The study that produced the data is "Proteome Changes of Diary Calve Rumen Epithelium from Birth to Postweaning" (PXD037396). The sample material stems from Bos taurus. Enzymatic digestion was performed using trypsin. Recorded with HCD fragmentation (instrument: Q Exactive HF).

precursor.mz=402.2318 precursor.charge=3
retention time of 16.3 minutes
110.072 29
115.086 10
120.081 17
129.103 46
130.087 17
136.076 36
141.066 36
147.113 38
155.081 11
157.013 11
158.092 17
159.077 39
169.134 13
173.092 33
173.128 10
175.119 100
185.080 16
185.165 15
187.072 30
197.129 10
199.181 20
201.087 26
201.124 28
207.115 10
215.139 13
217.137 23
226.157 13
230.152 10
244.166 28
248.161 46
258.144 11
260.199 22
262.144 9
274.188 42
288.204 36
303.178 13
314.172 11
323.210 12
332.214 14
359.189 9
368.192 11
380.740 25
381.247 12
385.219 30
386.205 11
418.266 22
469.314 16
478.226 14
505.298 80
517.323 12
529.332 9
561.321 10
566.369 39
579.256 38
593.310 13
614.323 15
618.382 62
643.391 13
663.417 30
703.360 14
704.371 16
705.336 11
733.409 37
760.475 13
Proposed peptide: AEIMPPPPKPK
Estimated probability: 99%
Formula: C56H93N13O14S; Precursor mass error: +4.1 ppm; Explained intensity: 23%; Source protein: Lipoamide acyltransferase component of branched-chain alpha-keto acid dehydrogenase complex, mitochondrial (DBT, P11181)
Fragment ions: 129.103 -> y1-18, 130.087 -> y1-17, 147.113 -> y1, 173.092 -> a2, 201.087 -> b2, 226.157 -> y2-18, 244.166 -> y2, 314.172 -> b3, 332.214 -> y6^2, 380.740 -> y7^2, 469.314 -> y4, 566.369 -> y5, 663.417 -> y6, 760.475 -> y7
Looks chimeric with: ADLSGITK (2+), giving 187.072 -> b2, 248.161 -> y2, 418.266 -> y4, 505.298 -> y5, 618.382 -> y6, 733.409 -> y7